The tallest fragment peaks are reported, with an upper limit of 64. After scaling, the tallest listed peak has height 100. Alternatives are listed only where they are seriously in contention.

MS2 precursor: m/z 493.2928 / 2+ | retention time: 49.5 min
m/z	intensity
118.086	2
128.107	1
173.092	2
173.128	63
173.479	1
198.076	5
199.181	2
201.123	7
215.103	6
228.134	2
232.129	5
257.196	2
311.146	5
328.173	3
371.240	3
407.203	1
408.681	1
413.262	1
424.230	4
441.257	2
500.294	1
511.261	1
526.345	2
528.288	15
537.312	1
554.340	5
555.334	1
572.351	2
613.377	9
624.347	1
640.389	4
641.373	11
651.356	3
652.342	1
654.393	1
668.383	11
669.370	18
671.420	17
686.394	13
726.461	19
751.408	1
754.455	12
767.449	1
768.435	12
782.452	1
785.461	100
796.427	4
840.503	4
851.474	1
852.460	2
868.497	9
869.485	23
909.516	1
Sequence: SLNGRIINV - 0.99
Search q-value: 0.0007 | Species: Homo sapiens | Precursor neutral mass: 984.571 Da | Residues whose order the peaks leave open: S1-L2, G4-R5
Annotated peaks: 118.086 [y1]; 232.129 [y2]; 671.420 [y6]; 785.461 [y7]; 201.123 [b2]; 528.288 [b5]; 641.373 [b6]; 754.455 [b7]; 868.497 [b8]; 215.103 [y2-NH3]; 654.393 [y6-NH3]; 768.435 [y7-NH3]; 511.261 [b5-NH3]; 624.347 [b6-NH3]; 851.474 [b8-NH3]; 173.128 [a2]; 500.294 [a5]; 613.377 [a6]; 726.461 [a7]; 840.503 [a8]; 228.134 [internal-LN]; 328.173 [internal-NGR]; 441.257 [internal-LNGR]

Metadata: Sample from Homo sapiens. Conditions of this sample: run type: fraction series; strain: SK-N-MC expressing HLA-A*02:01; material: cells; health: Ewing sarcoma; treatment: untreated; extract: HLA class I peptides (bb7.2 immunoprecipitation); fraction: 9. The analysis was done without digesting the sample with a protease. Measurements were performed with Orbitrap Fusion as the instrument.